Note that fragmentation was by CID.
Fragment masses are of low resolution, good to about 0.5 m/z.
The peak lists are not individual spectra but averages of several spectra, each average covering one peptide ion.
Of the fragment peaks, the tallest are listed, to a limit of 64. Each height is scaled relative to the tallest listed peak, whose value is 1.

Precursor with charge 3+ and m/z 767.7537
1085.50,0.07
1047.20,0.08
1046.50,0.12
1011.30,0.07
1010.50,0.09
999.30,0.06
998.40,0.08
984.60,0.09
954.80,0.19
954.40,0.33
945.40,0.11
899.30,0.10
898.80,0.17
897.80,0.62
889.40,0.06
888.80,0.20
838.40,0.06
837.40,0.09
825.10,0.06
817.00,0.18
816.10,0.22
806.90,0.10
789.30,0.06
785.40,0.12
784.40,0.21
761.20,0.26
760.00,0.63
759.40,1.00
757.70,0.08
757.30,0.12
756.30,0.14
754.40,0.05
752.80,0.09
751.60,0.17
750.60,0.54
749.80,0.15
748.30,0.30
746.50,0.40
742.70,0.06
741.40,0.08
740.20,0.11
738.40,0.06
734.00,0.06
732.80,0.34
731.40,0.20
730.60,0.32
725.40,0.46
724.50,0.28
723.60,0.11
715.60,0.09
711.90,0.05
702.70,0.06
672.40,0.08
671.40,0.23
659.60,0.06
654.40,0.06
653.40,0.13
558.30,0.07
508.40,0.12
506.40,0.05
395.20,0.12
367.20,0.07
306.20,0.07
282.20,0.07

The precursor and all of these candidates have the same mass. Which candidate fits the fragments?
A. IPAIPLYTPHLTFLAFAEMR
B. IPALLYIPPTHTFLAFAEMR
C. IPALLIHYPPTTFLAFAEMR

B
A count of matched b and y ions gives 18 for A, 24 for B and 21 for C.

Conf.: 99%
Marked peaks:
| m/z | ion |
|---|---|
| 306.20 | y2 |
| 506.40 | y4 |
| 724.50 | y6 |
| 837.40 | y7 |
| 984.60 | y8 |
| 1085.50 | y9 |
| 759.40 | y13++ |
| 897.80 | y15++ |
| 954.40 | y16++ |
| 1010.50 | y17++ |
| 1046.50 | y18++ |
| 282.20 | b3 |
| 395.20 | b4 |
| 508.40 | b5 |
| 671.40 | b6 |
| 784.40 | b7 |
| 659.60 | b12++ |
| 732.80 | b13++ |
| 825.10 | b15++ |
| 750.60 | y13-H2O++ |
| 653.40 | y5 or b6-H2O |
| 816.10 | y14++ or b15-H2O++ |
| 672.40 | b6 M+1 |
| 785.40 | b7 M+1 |
| 838.40 | y7 M+1 |